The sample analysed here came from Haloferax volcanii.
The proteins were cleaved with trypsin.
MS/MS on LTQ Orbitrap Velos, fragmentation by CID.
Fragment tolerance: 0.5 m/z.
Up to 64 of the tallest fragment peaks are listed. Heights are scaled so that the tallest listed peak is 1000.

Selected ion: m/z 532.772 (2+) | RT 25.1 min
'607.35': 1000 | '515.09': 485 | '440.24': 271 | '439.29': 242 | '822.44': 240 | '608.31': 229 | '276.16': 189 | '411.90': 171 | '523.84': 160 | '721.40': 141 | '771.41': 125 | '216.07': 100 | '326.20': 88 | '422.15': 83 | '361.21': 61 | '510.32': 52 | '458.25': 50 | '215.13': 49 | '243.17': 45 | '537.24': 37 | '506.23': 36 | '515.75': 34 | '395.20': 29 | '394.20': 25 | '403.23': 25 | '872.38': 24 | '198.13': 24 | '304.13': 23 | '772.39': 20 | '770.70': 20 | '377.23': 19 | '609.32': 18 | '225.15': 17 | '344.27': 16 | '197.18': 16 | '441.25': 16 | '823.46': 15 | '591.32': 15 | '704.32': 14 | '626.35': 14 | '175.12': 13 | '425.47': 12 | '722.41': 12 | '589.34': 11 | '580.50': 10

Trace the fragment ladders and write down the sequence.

The uncharged mass of the precursor at m/z 532.772 (2+) is 1063.529 Da.

y ladder from the C-terminus, baseline water + proton = 19.018:
y1 175.12: +156.10 = R
y2 276.16: +101.04 = T
y3 439.29: +163.13 = Y
y4 510.32: +71.03 = A
y5 607.35: +97.03 = P
y6 721.40: +114.05 = N
y7 822.44: +101.04 = T
From: last y ion; to: whole peptide (MH+); difference: 242.10 = a gap that fits E + L/I, or K/Q + N (order open)

The b ladder begins at 1.007 (a proton) and is read from the N-terminus:
b2 243.17: +242.16 = a gap that fits E + L/I, or K/Q + N (order open)
b4 458.25: +215.08 = a gap that fits K/Q + S, or N + T (order open)
b6 626.35: +168.10 = a gap that fits A + P (order open)
MH+ minus water minus the last b ion: 420.18 = an unread stretch

Putting the steps together: {242.16}TNPAYTR. This is not a full sequence.

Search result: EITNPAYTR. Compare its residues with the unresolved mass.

Gap 242.16 -> EI (242.127)
Whole peptide: calculated 1063.530 Da, measured 1063.529.

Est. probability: 99%
Peaks accounted for: [(175.12, "y1"), (276.16, "y2"), (439.29, "y3"), (510.32, "y4"), (607.35, "y5"), (304.13, "y5(2+)"), (721.40, "y6"), (361.21, "y6(2+)"), (822.44, "y7"), (411.90, "y7(2+)"), (243.17, "b2"), (458.25, "b4"), (626.35, "b6"), (422.15, "y3-NH3"), (326.20, "b3-H2O"), (440.24, "b4-H2O"), (537.24, "b5-H2O"), (771.41, "b7-H2O"), (872.38, "b8-H2O"), (215.13, "a2"), (523.84, "p-H2O(2+)"), (722.41, "y6 iso1"), (823.46, "y7 iso1")]